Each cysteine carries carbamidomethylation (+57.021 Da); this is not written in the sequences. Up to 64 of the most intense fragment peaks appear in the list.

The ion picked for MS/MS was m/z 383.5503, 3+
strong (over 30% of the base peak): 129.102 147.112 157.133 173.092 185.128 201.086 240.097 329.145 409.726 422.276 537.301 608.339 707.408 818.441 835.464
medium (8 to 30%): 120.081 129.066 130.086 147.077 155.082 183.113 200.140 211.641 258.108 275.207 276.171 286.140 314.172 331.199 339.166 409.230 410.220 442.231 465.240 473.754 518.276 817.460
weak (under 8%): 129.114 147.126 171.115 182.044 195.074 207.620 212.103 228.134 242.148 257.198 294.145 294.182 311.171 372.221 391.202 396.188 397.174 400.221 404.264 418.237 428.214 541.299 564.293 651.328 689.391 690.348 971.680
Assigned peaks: [(147.11, "y1+"), (275.21, "y2+"), (422.28, "y3+"), (211.64, "y3++"), (537.30, "y4+"), (608.34, "y5+"), (707.41, "y6+"), (835.46, "y7+"), (418.24, "y7++"), (518.28, "y9++"), (185.13, "b2+"), (314.17, "b3+"), (442.23, "b4+"), (541.30, "b5+"), (129.10, "y1-H2O+"), (130.09, "y1-NH3+"), (257.20, "y2-H2O+"), (404.26, "y3-H2O+"), (689.39, "y6-H2O+"), (817.46, "y7-H2O+"), (818.44, "y7-NH3+"), (409.23, "y7-H2O++"), (409.73, "y7-NH3++"), (473.75, "y8-H2O++"), (157.13, "a2+"), (173.09, "AE-CO internal"), (200.14, "QV-CO internal"), (201.09, "AE internal"), (228.13, "QV internal"), (240.10, "EQ-H2O internal"), (258.11, "EQ internal"), (276.17, "FK internal"), (286.14, "VAD internal"), (329.15, "AEQ internal"), (428.21, "AEQV internal"), (120.08, "imm. F")]
Sequences that fit:
1. IAEQVADFKK, 90%
Mods: none
Monoisotopic mass: 1147.6237 Da
Precursor error: +4.6 ppm
Intensity explained: 85%
Residues whose order the peaks leave open: none

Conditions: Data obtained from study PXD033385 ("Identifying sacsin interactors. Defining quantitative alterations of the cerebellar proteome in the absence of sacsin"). Species listed for the study: Homo sapiens and Mus musculus. Cleaved with trypsin. Peptides were fragmented with HCD.